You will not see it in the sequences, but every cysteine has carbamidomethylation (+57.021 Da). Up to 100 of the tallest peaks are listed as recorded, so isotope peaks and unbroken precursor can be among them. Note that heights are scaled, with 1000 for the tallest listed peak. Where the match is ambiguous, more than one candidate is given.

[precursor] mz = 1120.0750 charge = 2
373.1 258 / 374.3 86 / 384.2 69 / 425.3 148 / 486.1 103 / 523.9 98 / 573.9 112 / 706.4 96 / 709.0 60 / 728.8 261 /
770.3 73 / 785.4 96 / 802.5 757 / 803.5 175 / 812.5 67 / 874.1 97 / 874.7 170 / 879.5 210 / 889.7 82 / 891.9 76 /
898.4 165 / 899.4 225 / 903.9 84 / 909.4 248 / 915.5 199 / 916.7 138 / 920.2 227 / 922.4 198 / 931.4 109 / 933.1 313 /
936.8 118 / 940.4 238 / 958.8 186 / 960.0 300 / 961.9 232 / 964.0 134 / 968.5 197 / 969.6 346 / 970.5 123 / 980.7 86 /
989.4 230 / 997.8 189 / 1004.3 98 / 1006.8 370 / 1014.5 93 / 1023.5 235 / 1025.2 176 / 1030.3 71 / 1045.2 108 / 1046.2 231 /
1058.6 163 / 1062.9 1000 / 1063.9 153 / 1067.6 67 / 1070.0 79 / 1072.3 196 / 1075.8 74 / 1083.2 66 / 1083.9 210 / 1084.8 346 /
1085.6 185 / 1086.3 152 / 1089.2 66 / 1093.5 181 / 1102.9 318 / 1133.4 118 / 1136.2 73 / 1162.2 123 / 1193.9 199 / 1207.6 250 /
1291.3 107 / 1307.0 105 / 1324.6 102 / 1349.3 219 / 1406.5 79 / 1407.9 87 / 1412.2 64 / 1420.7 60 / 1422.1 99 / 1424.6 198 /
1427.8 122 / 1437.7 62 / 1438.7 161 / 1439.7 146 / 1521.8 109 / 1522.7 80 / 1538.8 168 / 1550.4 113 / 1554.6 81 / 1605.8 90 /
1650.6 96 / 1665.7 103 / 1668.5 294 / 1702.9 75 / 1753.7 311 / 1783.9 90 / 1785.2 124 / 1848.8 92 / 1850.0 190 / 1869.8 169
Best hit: AVITATQM(+15.99)METMITQSLPTR
Match confidence: 0.60
Runners-up: AVITATQMM(+15.99)ETMITQSLPTR (prob. 0.35)
The peaks do not settle the modification site.
Observed mass: 2238.135 Da
Peak identities, assuming the first: 373.1 [y3]; 486.1 [y4]; 802.5 [y7]; 915.5 [y8]; 1554.6 [y13]; 1783.9 [y15]; 1084.8 [y19^2+]; 1324.6 [b12]; 1437.7 [b13]; 1538.8 [b14]; 1753.7 [b16]; 898.4 [y8-NH3]; 1665.7 [y14-NH3]; 969.6 [y17-H2O^2+]; 1420.7 [b13-NH3]; 1848.8 [b17-H2O]; 374.3 [y3 isotope]; 803.5 [y7 isotope]; 916.7 [y8 isotope]

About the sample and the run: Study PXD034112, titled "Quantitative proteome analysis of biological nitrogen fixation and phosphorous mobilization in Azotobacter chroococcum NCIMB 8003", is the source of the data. Sample details: organism: Azotobacter chroococcum; strain: NCIMB 8003; material: cells. The peptides result from digestion with trypsin. Spectra were acquired by CID fragmentation; the instrument was Orbitrap Fusion. Fragments were measured at unit resolution, so match them within 0.5 m/z.